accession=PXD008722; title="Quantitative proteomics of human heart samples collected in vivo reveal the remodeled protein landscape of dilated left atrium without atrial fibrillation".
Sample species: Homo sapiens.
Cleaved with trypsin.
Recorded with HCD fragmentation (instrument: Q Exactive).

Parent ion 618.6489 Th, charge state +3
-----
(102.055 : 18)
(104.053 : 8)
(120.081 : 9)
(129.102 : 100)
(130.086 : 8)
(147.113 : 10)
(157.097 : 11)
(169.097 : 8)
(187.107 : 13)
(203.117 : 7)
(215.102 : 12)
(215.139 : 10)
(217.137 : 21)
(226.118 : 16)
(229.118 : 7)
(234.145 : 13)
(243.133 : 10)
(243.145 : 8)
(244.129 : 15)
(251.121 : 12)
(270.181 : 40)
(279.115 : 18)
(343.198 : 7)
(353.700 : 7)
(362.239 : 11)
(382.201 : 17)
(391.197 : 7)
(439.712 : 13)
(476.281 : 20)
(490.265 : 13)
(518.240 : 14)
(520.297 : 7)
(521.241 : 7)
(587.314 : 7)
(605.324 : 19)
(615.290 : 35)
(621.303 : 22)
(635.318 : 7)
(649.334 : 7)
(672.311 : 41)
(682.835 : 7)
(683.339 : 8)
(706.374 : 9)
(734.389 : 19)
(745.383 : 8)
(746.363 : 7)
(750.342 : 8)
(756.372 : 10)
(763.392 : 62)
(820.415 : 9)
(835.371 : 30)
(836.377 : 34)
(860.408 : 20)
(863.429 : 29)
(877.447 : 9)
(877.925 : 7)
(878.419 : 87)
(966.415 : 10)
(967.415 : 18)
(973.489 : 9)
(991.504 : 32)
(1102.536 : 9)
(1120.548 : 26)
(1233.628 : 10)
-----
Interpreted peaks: 147.11: y1 +K | 234.15: y2 +S | 362.24: y3 +K | 476.28: y4 +N | 605.32: y5 +E | 706.37: y6 +T | 763.39: y7 +G | 382.20: y7++ | 878.42: y8 +D | 439.71: y8++ | 991.50: y9 +L | 1120.55: y10 +E | 1233.63: y11 +I | 682.84: y12++ +M | 756.37: y13++ +F | 820.42: y14++ +K | 877.93: y15++ +D | 215.10: b2 +VD | 343.20: b3 +K | 490.27: b4 +F | 621.30: b5 +M | 734.39: b6 +I | 863.43: b7 +E | 129.10: y1-H2O | 130.09: y1-NH3 | 587.31: y5-H2O | 745.38: y7-H2O | 746.36: y7-NH3 | 860.41: y8-H2O | 973.49: y9-H2O | 1102.54: y10-H2O | 187.11: a2 | 215.14: IE-CO internal | 229.12: LD internal | 243.13: IE internal | 243.15: NK internal | 244.13: DK internal | 251.12: FM-CO internal | 279.12: FM internal | 391.20: DKF internal | 520.30: KFMI internal | 521.24: FMIE internal | 102.06: immonium E | 104.05: immonium M | 120.08: immonium F | 683.34: y12++ 13C
Sequences that fit:
#1 VDKFMIELDGTENKSK (near certain, 99%)
Modifications: none
Elemental formula: C80H132N20O28S
Calculated mass: 1852.9241 Da
Precursor mass error: +0.4 ppm
Matched intensity: 71%
Bonds covered: 15 of 15
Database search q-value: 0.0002
Protein match: Beta-enolase (ENO3, P13929)
Measured neutral mass: 1852.925 Da
Residues the ladder does not order: none
Looks chimeric with: GVLMYGPPGC(+57.02)GK, 2+, precursor 618.30. Ions: 157.10: b2 | 270.18: b3 | 518.24: y5 | 615.29: y6 | 672.31: y7 | 835.37: y8 | 966.42: y9